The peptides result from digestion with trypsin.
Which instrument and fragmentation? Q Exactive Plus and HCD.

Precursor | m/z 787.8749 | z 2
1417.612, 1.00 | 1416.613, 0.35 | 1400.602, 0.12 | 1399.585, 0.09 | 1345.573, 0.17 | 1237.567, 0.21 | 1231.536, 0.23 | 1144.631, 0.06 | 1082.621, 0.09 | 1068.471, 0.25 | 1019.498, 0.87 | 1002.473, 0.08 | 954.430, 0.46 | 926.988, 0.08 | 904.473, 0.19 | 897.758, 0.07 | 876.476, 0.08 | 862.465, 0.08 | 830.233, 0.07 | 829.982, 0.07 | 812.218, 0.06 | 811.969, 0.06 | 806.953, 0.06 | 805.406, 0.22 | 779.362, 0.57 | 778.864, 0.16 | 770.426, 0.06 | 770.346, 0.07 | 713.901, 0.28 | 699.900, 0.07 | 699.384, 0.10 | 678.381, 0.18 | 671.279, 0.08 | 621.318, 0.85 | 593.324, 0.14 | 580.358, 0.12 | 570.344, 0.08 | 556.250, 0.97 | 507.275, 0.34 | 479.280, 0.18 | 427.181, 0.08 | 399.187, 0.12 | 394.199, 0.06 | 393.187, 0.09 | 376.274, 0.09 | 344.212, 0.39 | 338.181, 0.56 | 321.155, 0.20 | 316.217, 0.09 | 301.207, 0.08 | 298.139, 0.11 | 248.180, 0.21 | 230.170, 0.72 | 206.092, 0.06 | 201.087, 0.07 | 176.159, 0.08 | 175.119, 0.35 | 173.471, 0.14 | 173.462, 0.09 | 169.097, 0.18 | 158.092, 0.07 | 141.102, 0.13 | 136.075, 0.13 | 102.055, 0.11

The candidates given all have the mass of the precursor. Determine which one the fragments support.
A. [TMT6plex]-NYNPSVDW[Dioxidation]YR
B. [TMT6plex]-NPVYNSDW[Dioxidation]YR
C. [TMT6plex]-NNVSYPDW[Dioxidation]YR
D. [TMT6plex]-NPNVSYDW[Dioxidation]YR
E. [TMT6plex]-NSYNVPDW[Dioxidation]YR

Candidate A: [TMT6plex]-NYNPSVDW[Dioxidation]YR.

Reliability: 90%
Marked peaks:
- 136.075: immonium Y
- 158.092: y1-17
- 175.119: y1
- 230.170: cleaved tag
- 316.217: a1
- 321.155: y2-17
- 338.181: y2
- 344.212: b1
- 399.187: PSVD internal
- 479.280: a2
- 507.275: b2
- 556.250: y3
- 593.324: a3
- 621.318: b3
- 671.279: y4
- 770.346: y5
- 778.864: precursor-18^2
- 779.362: precursor-17^2
- 805.406: b5
- 876.476: a6
- 904.473: b6
- 954.430: y7
- 1002.473: b7-17
- 1019.498: b7
- 1068.471: y8
- 1231.536: y9
- 1237.567: b8